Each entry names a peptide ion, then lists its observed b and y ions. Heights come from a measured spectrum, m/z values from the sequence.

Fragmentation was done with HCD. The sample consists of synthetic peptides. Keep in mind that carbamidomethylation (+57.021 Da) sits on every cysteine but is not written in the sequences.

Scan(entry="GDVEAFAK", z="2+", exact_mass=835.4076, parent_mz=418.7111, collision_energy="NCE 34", m_z=[147.1128, 173.0557, 218.1499, 272.1241, 332.6869, 365.2183, 401.1667, 436.2554, 565.2980, 664.3665], relInt=[45, 32, 83, 7, 2, 47, 4, 75, 100, 31], annotation=["y1+", "b2+", "y2+", "b3+", "y6++", "y3+", "b4+", "y4+", "y5+", "y6+"])

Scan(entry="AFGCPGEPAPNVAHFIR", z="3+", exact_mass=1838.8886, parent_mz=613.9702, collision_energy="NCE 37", m_z=[175.1190, 219.1128, 276.1343, 286.6688, 288.2030, 322.1874, 428.7430, 435.2714, 436.1649, 477.2694, 512.7880, 561.3143, 572.3303, 643.3674, 702.8727, 719.2817, 742.4359, 856.4788, 953.5316, 1024.5687, 1121.6215, 1307.6855, 1404.7383], relInt=[15, 49, 17, 2, 9, 2, 6, 14, 3, 75, 10, 18, 28, 39, 6, 2, 21, 16, 100, 17, 82, 10, 2], annotation=["y1+", "b2+", "b3+", "y4++", "y2+", "y5++", "y7++", "y3+", "b4+", "y8++", "y9++", "y10++", "y4+", "y5+", "y13++", "b7+", "y6+", "y7+", "y8+", "y9+", "y10+", "y12+", "y13+"])

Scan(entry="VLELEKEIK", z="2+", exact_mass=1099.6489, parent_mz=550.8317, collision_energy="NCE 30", m_z=[147.1128, 213.1598, 260.1969, 342.2024, 380.2342, 389.2395, 444.7555, 455.2864, 501.2975, 517.3344, 584.3290, 646.3770, 759.4611, 841.4666, 888.5037, 954.5506, 1001.5878], relInt=[24, 48, 23, 14, 4, 5, 18, 2, 51, 12, 3, 17, 39, 16, 100, 7, 18], annotation=["y1+", "b2+", "y2+", "b3+", "y6++", "y3+", "y7++", "b4+", "y8++", "y4+", "b5+", "y5+", "y6+", "b7+", "y7+", "b8+", "y8+"])

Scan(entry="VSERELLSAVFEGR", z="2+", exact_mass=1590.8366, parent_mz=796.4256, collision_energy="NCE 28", m_z=[175.1190, 232.1404, 361.1830, 414.2347, 472.2514, 493.2693, 508.2514, 542.8035, 601.2940, 607.3198, 616.3377, 638.8541, 678.3569, 703.3754, 765.3890, 827.4622, 878.4730, 985.5313, 991.5571, 1084.5997, 1120.5997, 1231.6681, 1360.7107, 1417.7322], relInt=[25, 100, 6, 4, 18, 7, 18, 5, 10, 9, 6, 86, 15, 11, 39, 15, 24, 19, 22, 31, 28, 10, 62, 12], annotation=["y1+", "y2+", "y3+", "b7++", "b4+", "b9++", "y4+", "b10++", "b5+", "y5+", "b11++", "y11++", "y6+", "y12++", "y7+", "b7+", "y8+", "b9+", "y9+", "b10+", "y10+", "b11+", "b12+", "b13+"])

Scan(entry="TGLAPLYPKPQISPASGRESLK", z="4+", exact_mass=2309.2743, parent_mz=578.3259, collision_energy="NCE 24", m_z=[147.1128, 159.0764, 272.1605, 343.1976, 472.7616, 516.2776, 532.3019, 586.6563, 624.3510, 656.7020, 680.3810, 685.3754, 718.0757, 737.0828, 797.9492, 879.4809, 936.0229, 944.5160], relInt=[1, 4, 23, 14, 1, 1, 3, 6, 3, 100, 30, 3, 7, 3, 5, 3, 1, 1], annotation=["y1+", "b2+", "b3+", "b4+", "y9++", "y10++", "y15+++", "y16+++", "y17+++", "y18+++", "y19+++", "y13++", "y20+++", "y21+++", "y15++", "y16++", "y17++", "y9+"])

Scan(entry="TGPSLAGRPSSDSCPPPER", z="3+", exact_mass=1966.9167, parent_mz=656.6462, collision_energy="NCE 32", m_z=[159.0764, 175.1190, 249.6372, 256.1292, 298.1635, 343.1612, 378.1789, 401.2143, 456.2453, 498.2671, 527.2824, 563.7780, 595.3198, 607.2940, 614.7668, 687.3093, 692.8173, 721.3281, 735.8357, 740.4050, 755.3505, 756.8466, 813.3887, 842.3825, 856.9047, 905.4310, 933.9418, 957.4095, 1044.4415, 1126.5487, 1213.5808, 1228.5262, 1373.6115], relInt=[6, 7, 3, 2, 22, 3, 2, 3, 3, 15, 1, 1, 54, 1, 2, 2, 1, 44, 1, 3, 4, 100, 50, 13, 64, 19, 7, 1, 1, 2, 1, 5, 2], annotation=["b2+", "y1+", "y4++", "b3+", "y5++", "b4+", "y6++", "y3+", "b5+", "y4+", "b6+", "b12++", "y5+", "b13++", "y11++", "b14++", "y12++", "y13++", "b15++", "b8+", "y6+", "y14++", "y15++", "y7+", "y16++", "y17++", "y18++", "y8+", "y9+", "b12+", "b13+", "y11+", "b14+"])